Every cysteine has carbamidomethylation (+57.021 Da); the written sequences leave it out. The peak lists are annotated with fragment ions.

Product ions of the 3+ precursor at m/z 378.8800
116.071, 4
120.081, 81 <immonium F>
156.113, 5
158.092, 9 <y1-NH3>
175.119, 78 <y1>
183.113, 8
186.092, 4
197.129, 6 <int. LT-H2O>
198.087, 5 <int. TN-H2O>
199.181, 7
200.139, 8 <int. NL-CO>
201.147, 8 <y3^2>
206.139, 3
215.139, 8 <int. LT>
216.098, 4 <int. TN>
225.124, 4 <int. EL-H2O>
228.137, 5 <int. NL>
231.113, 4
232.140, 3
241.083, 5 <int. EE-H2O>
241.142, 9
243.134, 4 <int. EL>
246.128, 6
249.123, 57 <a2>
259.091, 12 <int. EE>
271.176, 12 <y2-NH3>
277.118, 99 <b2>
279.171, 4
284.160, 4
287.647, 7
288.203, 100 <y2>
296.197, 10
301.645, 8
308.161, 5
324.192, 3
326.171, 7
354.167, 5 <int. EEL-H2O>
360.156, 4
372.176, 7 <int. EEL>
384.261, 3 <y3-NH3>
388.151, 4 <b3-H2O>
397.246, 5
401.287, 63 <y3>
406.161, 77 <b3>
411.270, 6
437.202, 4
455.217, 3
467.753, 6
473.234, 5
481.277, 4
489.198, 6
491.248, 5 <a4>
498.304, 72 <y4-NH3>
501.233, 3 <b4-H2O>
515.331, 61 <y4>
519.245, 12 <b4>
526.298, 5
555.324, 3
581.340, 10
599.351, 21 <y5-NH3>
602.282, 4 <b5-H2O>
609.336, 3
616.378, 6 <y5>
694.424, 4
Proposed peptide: FEELTNLIR (90%)
Modifications: none; Elemental formula: C51H83N13O16; Calculated mass: 1133.6081 Da; Mass error: +8.9 ppm; Share of listed intensity explained: 83%; Bonds covered: 7 of 8; Measured neutral mass: 1133.618 Da; Residues whose order the peaks leave open: F1-E2

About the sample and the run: Species of origin: Homo sapiens. Digestion: trypsin. Fragmentation mode: HCD.